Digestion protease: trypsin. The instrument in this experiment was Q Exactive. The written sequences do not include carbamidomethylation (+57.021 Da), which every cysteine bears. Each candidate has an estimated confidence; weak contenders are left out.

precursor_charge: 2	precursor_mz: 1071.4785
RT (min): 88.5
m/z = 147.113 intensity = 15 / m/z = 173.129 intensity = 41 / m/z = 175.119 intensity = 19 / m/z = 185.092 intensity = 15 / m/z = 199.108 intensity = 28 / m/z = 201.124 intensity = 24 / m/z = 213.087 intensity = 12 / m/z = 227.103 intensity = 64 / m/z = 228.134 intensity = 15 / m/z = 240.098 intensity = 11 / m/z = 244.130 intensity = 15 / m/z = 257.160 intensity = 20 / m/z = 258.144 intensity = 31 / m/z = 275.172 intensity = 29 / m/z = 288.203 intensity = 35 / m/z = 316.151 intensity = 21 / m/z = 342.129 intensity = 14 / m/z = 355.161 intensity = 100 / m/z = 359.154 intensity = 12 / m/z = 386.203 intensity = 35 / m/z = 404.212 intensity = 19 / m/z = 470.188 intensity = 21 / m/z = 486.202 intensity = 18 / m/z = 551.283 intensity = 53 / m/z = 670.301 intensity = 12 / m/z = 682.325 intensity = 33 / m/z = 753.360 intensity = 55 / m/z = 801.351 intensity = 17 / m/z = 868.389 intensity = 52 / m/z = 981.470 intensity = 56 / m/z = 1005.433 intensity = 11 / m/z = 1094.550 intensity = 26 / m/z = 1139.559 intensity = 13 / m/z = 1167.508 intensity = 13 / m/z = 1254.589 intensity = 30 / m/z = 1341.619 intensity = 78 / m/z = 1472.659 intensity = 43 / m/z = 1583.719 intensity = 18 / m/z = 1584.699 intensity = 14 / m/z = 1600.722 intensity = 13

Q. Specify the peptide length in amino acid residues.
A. 18 amino acid residues.

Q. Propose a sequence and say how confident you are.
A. SLDPEQMSCILDAMFEQK, confident

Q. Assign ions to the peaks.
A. internal-PEQ = 355.161; y11 = 1341.619; internal-PE = 227.103; y8 = 981.470; y6 = 753.360; y4 = 551.283; y7 = 868.389; y12 = 1472.659; a2 = 173.129; y3-H2O = 386.203; y5 = 682.325; y2-NH3 = 258.144; y10 = 1254.589; y2 = 275.172; internal-PE-CO = 199.108; y9 = 1094.550; b2 = 201.124; internal-DPEQ = 470.188; b3 = 316.151; y2-H2O = 257.160; y3 = 404.212; internal-PEQM = 486.202; b7 = 801.351; y1 = 147.113; internal-DP-CO = 185.092; internal-DPE = 342.129; y13 = 1600.722; b6 = 670.301; internal-DP = 213.087

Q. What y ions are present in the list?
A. y1, y2, y3, y4, y5, y6, y7, y8, y9, y10, y11, y12 and y13.

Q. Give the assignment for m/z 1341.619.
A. m/z: 1341.619 | Ion: y11 | Description: the last 11 residues (SCILDAMFEQK), charge 1+

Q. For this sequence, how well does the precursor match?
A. Expected m/z 1071.4812; deviation -2.6 ppm.

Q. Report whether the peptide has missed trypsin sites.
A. Count: 0.